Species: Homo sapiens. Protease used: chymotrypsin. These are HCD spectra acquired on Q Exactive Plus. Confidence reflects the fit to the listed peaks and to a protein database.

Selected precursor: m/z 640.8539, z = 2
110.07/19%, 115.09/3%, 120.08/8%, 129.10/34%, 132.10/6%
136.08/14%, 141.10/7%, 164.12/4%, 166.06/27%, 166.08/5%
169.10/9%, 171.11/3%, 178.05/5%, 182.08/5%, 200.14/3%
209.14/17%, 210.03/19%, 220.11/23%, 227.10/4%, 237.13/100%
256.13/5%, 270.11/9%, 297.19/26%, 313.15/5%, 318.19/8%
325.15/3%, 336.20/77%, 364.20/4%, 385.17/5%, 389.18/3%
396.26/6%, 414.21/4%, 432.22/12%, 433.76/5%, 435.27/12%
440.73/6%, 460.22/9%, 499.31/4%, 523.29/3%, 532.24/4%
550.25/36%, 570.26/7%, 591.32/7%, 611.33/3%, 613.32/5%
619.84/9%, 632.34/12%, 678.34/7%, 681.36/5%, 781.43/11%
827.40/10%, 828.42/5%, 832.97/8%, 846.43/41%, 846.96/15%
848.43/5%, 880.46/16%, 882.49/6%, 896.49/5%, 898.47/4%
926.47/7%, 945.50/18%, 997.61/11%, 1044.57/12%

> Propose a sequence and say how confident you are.
VHVVPAKPEGTF (confidence 99%)

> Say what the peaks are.
immonium H at 110.07, immonium F at 120.08, internal PA-CO at 141.10, y(1)+ at 166.08, internal PA at 169.10, internal AK at 200.14, a(2)+ at 209.14, internal PE at 227.10, b(2)+ at 237.13, internal PAK at 297.19, b(3)-H2O+ at 318.19, b(3)+ at 336.20, internal PEGT at 385.17, internal VPAK at 396.26, b(4)+ at 435.27, internal PAKPE at 523.29, y(5)-H2O+ at 532.24, y(5)+ at 550.25, y(11)++ at 591.32, p-NH3++ at 632.34, y(6)+ at 678.34, y(8)-H2O+ at 828.42, y(8)+ at 846.43, y(9)+ at 945.50, y(10)+ at 1044.57

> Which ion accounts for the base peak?
The annotation at m/z 237.13 is b(2)+, which stands for the first 2 residues (VH), charge 1+.

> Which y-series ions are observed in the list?
y1, y5, y6, y8, y9, y10 and y11.

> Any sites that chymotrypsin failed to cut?
Missed cleavages: none.

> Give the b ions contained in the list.
b2, b3 and b4.